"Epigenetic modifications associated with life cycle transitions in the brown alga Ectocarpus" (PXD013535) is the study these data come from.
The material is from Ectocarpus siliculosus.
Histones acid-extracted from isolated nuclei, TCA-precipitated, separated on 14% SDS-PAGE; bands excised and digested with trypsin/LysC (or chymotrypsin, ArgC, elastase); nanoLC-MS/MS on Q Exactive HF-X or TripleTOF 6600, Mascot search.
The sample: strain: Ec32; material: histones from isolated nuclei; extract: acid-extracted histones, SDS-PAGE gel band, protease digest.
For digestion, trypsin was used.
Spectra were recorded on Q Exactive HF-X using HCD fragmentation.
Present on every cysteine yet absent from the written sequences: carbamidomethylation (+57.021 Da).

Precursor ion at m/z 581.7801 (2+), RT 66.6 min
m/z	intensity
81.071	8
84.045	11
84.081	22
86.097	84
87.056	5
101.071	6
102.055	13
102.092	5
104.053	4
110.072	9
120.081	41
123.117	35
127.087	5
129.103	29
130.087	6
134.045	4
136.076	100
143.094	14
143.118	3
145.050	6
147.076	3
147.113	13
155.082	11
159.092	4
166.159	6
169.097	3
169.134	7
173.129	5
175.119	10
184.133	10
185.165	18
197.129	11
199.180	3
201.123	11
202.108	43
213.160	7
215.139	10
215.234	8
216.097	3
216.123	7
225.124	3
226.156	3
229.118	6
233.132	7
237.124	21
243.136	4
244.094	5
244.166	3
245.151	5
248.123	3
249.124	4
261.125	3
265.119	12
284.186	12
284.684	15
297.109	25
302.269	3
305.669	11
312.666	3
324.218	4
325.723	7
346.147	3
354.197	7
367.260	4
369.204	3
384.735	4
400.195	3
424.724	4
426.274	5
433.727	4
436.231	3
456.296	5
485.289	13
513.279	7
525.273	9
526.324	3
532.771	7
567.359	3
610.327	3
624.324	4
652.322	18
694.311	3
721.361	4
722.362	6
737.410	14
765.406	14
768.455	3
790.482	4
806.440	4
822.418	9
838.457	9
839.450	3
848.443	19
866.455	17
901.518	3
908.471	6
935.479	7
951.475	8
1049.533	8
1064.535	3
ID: SRGFGFITYD
Probability correct: 40%
What each peak is:
imm(Y) 136.076
imm(L/I) 86.097
imm(F) 120.081
y2 297.109
b8-H2O 848.443
b6 652.322
b8 866.455
a7 737.410
b7 765.406
FITY internal 525.273
a8 838.457
y1 134.045
b8-H2O++ 424.724
b8++ 433.727
a6 624.324